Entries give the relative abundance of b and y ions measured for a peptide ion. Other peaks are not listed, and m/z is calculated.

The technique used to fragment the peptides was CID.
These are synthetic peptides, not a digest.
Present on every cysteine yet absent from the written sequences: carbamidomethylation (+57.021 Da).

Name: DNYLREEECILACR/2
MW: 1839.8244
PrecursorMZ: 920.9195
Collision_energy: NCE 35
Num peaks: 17
406.187 2 y3
519.271 2 y4
632.355 1 y5
662.326 3 b5
724.853 1 y11++
791.368 2 b6
792.385 11 y6
806.385 4 y12++
863.406 100 y13++
1049.453 7 b8
1050.471 6 y8
1179.513 8 y9
1209.484 2 b9
1322.568 3 b10
1435.652 4 b11
1506.689 3 b12
1666.720 2 b13

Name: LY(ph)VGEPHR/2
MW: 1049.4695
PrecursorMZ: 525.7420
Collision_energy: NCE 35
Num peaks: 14
175.119 5 y1
312.178 2 y2
347.685 2 y6++
357.121 80 b2
409.231 87 y3
456.189 34 b3
469.200 13 y7++
513.211 8 b4
538.273 6 y4
595.295 49 y5
642.253 42 b5
694.363 100 y6
876.365 8 b7
937.393 2 y7

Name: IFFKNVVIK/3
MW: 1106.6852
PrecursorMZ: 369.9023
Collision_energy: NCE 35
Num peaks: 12
147.113 2 y1
260.197 6 y2
261.160 19 b2
350.739 3 y6++
359.265 8 y3
408.228 2 b3
424.274 100 y7++
424.755 57 b7++
458.334 1 y4
497.808 58 y8++
572.377 2 y5
749.434 1 b6

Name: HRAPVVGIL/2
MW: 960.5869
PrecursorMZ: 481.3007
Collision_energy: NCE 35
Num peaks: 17
231.632 2 b4++
245.186 5 y2
281.166 2 b5++
294.167 3 b2
302.207 1 y3
330.701 8 b6++
359.211 37 b7++
365.204 3 b3
401.276 50 y4
415.753 100 b8++
500.344 3 y5
561.326 7 b5
597.397 4 y6
660.394 10 b6
668.434 4 y7
717.415 19 b7
830.500 12 b8

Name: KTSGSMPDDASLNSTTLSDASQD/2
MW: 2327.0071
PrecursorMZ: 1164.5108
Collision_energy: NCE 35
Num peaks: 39
349.135 6 y3
420.173 7 y4
461.235 5 b5
535.199 10 y5
539.229 1 b11++
592.276 67 b6
622.231 44 y6
689.329 3 b7
735.316 25 y7
797.357 2 b16++
804.356 25 b8
836.363 32 y8
853.899 3 b17++
897.415 3 b18++
919.383 52 b9
937.411 20 y9
954.928 9 b19++
990.420 92 b10
1024.443 39 y10
1033.963 14 b21++
1077.452 40 b11
1097.992 48 b22++
1138.486 54 y11
1190.536 75 b12
1251.570 21 y12
1304.579 57 b13
1338.602 34 y13
1391.611 32 b14
1409.639 21 y14
1492.658 46 b15
1524.666 8 y15
1593.706 33 b16
1706.790 100 b17
1736.746 79 y17
1793.822 25 b18
1867.786 5 y18
1908.849 15 b19
1954.818 2 y19
1979.886 18 b20

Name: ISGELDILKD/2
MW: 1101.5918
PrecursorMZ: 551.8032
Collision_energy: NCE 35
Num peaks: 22
201.123 32 b2
258.145 3 b3
262.140 46 y2
302.171 2 y5++
358.713 4 y6++
375.224 27 y3
387.187 20 b4
423.234 1 y7++
451.745 6 y8++
485.284 34 b9++
488.308 20 y4
495.261 9 y9++
500.271 20 b5
603.335 23 y5
615.298 18 b6
716.419 25 y6
728.383 30 b7
841.467 88 b8
845.461 6 y7
902.483 100 y8
969.562 10 b9
989.515 41 y9

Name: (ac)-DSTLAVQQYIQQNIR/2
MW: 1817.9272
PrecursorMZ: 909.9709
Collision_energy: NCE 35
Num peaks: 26
288.203 4 y2
346.124 4 b3
402.246 23 y3
459.209 23 b4
530.305 100 y4
531.788 30 y8++
595.817 2 y9++
629.314 38 b6
658.363 75 y5
680.870 2 y11++
737.412 3 y12++
757.373 3 b7
771.447 34 y6
787.936 2 y13++
831.452 6 y14++
885.431 11 b8
934.510 35 y7
1048.495 53 b9
1062.569 29 y8
1161.579 40 b10
1190.628 47 y9
1289.637 15 b11
1360.733 11 y11
1417.696 8 b12
1531.739 4 b13
1644.823 13 b14

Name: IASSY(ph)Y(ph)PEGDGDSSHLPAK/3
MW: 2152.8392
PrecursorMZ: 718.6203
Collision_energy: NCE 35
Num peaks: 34
272.160 3 b3
283.176 1 y5++
315.203 8 y3
326.692 2 y6++
359.193 3 b4
370.208 5 y7++
427.722 3 y8++
428.287 5 y4
456.233 11 y9++
513.746 4 y10++
542.257 22 y11++
565.346 3 y5
602.222 3 b5
606.778 4 y12++
652.378 11 y6
655.305 17 y13++
739.410 5 y7
776.819 5 y14++
845.252 6 b6
854.437 5 y8
863.787 5 b15++
898.334 17 y15++
911.458 17 y9
920.329 10 b16++
942.305 32 b7
968.856 4 b17++
985.366 100 y17++
1004.374 3 b18++
1020.885 17 y18++
1026.485 3 y10
1071.347 4 b8
1083.506 2 y11
1243.396 2 b10
1309.602 5 y13